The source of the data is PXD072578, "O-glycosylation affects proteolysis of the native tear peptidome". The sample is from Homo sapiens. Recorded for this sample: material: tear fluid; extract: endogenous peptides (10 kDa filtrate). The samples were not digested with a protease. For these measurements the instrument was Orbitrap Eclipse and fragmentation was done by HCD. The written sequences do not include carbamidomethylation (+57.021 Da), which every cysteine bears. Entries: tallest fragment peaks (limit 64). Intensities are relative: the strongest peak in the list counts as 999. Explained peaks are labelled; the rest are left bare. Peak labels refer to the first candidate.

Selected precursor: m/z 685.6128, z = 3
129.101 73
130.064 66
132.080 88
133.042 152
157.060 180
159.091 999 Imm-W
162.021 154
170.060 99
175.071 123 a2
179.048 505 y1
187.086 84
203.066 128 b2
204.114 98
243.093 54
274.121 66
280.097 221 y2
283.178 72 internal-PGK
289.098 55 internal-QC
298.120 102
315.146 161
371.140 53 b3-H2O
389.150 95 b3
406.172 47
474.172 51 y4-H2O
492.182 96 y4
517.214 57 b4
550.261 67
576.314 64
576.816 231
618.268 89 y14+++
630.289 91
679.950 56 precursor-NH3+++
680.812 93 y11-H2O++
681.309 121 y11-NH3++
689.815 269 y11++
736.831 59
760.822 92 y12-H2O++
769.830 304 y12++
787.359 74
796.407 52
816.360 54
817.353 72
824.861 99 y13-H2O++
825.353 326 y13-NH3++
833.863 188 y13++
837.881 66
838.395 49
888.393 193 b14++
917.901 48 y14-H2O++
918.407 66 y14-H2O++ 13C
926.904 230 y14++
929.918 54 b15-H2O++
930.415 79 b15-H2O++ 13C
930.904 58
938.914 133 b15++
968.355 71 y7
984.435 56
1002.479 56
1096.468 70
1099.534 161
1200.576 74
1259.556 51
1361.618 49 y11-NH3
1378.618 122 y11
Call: SDWQCPGKKRCCPDTC, confident
Formula: C81H127N27O28S4 | Calculated mass: 2053.8227 Da | Intensity explained: 65% | Bond coverage: 8 of 15 | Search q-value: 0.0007 | Species: Homo sapiens | Measured neutral mass: 2053.817 Da